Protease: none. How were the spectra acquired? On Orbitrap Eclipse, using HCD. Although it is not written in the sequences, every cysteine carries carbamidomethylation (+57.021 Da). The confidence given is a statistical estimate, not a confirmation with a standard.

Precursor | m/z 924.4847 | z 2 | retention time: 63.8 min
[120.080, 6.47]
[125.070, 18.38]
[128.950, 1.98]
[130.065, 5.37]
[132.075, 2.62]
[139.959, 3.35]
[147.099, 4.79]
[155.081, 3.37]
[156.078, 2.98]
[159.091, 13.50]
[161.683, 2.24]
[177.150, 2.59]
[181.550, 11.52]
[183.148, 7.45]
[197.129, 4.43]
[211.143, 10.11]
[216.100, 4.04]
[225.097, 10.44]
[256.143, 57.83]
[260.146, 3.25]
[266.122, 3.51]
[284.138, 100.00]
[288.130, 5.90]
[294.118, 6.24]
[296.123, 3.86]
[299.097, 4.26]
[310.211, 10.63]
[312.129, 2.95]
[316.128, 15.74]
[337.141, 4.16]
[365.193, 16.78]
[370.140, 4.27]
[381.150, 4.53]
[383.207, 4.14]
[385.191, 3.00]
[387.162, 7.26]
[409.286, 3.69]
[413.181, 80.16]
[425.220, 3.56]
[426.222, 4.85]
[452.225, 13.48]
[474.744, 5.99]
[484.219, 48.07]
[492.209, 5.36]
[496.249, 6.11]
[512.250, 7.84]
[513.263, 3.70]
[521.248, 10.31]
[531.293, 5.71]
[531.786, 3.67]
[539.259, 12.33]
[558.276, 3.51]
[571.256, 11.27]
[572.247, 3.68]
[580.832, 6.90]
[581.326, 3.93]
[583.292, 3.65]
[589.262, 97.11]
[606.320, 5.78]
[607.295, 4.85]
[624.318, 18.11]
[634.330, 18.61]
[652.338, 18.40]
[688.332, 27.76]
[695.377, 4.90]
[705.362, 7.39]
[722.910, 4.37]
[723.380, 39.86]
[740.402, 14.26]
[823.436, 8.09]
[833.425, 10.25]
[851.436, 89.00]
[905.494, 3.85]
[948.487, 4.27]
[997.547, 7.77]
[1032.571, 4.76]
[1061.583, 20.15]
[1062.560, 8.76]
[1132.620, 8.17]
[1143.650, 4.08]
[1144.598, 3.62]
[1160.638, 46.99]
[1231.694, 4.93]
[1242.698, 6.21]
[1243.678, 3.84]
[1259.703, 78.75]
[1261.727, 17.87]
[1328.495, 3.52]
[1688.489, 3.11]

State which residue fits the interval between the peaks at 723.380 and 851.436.
Taking the difference yields 128.056, in agreement with glutamine (Q), residue mass 128.059.

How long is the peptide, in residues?
The peptide is 17 residues long.

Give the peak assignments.
492.209 = y4, 589.262 = y5 +P, 688.332 = y6 +V, 997.547 = y9 +PLV, 365.193 = b3 +VQH, 452.225 = b4 +S, 539.259 = b5 +S, 652.338 = b6 +L, 723.380 = b7 +A, 851.436 = b8 +Q, 426.222 = b8(2+), 948.487 = b9 +P, 474.744 = b9(2+), 1061.583 = b10 +L, 531.293 = b10(2+), 1160.638 = b11 +V, 580.832 = b11(2+), 1259.703 = b12 +V, 571.256 = y5-18, 521.248 = b5-18, 634.330 = b6-18, 705.362 = b7-18, 833.425 = b8-18, 1242.698 = b12-17, 183.148 = internal PL-28, 197.129 = internal VP, 211.143 = internal PL, 225.097 = internal HS, 256.143 = internal PW-28, 284.138 = internal PW, 294.118 = internal HSS-18, 310.211 = internal PLV, 312.129 = internal HSS, 316.128 = internal WE, 383.207 = internal VPW, 413.181 = internal PWE, 484.219 = internal PWEA, 512.250 = internal VPWE, 159.091 = imm(W)

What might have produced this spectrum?
VQHSSLAQPLVVPWEAS - 0.99

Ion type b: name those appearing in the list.
b3, b4, b5, b6, b7, b8, b9, b10, b11 and b12.

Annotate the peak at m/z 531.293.
m/z: 531.293 | Ion: b10(2+) | Description: the first 10 residues (VQHSSLAQPL), charge 2+

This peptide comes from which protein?
Zinc-alpha-2-glycoprotein (AZGP1, P25311), residues 282 to 298.